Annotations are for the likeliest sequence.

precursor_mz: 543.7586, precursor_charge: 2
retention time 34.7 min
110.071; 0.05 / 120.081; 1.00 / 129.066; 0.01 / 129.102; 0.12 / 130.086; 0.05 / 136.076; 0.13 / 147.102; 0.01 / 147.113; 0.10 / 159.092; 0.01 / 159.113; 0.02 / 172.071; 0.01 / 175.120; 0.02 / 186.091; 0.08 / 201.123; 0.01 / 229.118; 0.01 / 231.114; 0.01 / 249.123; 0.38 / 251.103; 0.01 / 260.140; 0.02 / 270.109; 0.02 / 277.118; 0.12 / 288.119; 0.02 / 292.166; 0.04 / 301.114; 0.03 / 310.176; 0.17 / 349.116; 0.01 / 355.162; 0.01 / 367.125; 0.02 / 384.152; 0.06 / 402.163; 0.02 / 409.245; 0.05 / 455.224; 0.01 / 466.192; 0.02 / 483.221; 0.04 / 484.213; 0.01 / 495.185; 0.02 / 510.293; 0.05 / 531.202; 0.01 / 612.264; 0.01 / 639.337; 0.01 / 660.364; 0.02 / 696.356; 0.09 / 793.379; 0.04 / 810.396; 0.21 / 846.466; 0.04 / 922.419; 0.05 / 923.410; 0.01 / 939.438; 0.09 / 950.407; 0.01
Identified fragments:
- F immonium, 120.081
- a2, 249.123
- y7, 810.396
- y2, 310.176
- Y immonium, 136.076
- y1-18, 129.102
- b2, 277.118
- y1, 147.113
- y6, 696.356
- y8, 939.438
- y1-17, 130.086
- y3, 409.245
- y4, 510.293
- y8-17, 922.419
- y7-17, 793.379
- y2-18, 292.166
- ENG internal, 301.114
- NGET internal, 402.163
- GET-18 internal, 270.109
- GET internal, 288.119
- NG internal, 172.071
- TV internal, 201.123
- y5, 639.337
Likeliest peptide: FENGETVYK - very high, 99%
Mods: none
Mass error: -0.3 ppm
Bond coverage: 8 of 8
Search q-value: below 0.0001
Protein: Phytocyanin domain-containing protein (K4CXC6)
Protein's organism: Solanum lycopersicum
Stretches of unproven order: none

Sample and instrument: Sampled organism(s): Solanum lycopersicum. Conditions of this sample: strain: Micro-Tom; material: stamens from 10 mm floral buds. Protease for the digest: trypsin. The instrument was Q Exactive.